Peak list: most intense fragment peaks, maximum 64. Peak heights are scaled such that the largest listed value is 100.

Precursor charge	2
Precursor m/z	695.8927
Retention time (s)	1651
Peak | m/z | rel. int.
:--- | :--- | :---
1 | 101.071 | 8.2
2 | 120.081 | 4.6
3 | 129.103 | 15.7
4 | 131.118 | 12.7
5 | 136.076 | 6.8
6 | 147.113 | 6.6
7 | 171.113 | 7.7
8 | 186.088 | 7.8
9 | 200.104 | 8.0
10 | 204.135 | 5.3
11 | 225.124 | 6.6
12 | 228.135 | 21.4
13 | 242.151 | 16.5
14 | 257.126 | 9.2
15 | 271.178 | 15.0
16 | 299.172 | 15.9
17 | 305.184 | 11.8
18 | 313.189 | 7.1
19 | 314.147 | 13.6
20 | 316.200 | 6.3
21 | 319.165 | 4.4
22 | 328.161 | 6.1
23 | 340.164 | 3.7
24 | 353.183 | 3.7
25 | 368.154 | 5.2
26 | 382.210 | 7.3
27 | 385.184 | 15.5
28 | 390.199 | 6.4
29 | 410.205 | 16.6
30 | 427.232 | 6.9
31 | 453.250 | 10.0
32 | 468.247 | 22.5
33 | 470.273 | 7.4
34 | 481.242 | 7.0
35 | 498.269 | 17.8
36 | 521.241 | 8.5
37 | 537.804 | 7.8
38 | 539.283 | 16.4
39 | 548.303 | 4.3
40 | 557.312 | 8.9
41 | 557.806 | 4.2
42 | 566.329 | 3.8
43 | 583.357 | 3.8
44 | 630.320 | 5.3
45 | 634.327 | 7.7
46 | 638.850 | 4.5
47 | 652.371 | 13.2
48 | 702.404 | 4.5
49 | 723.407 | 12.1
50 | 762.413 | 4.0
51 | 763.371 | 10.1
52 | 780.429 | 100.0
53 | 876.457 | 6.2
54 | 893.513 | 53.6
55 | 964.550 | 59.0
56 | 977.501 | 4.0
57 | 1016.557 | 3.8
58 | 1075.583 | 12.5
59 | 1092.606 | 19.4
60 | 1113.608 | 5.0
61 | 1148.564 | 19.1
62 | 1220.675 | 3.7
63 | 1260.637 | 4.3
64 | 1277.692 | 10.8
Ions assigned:
147.113 → y1
305.184 → y3
468.247 → y4
539.283 → y5
652.371 → y6
723.407 → y7
780.429 → y8
893.513 → y9
964.550 → y10
1092.606 → y11
1220.675 → y13
1277.692 → y14
171.113 → b2
228.135 → b3
299.172 → b4
427.232 → b5
498.269 → b6
129.103 → y1-H2O
762.413 → y8-H2O
1075.583 → y11-NH3
537.804 → y11-H2O++
410.205 → b5-NH3
481.242 → b6-NH3
271.178 → a4
470.273 → a6
186.088 → int(GGA)
200.104 → int(AQ)
257.126 → int(GAQ)
313.189 → int(QAI)
314.147 → int(GGAQ)
328.161 → int(GAQA)
101.071 → imm(Q)
136.076 → imm(Y)
Best match: IGGAQAIGALAYGTK
Confidence: very strong
Mods: none | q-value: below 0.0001 | Source protein: Histidinol dehydrogenase (hisD, P60862) | Protein positions: 184-198
Looks chimeric with: LQGNTLELMADGK, 2+, precursor 695.36. Ions: y2 204.135, b2 242.151, y3 319.165, y4 390.199, y5 521.241, y6 634.327, y7 763.371, y8 876.457, y9 977.501, y11 1148.564

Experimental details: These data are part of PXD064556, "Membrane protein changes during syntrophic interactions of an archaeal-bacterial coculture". Species in the dataset: Nitratidesulfovibrio vulgaris str. Hildenborough and Methanococcus maripaludis S2. Recorded for this sample: material: whole cells; medium: CCMA medium, anaerobic, 37 °C; time: stationary phase. The digesting enzyme was trypsin. Precursors were fragmented using HCD; instrument: Orbitrap Exploris 480.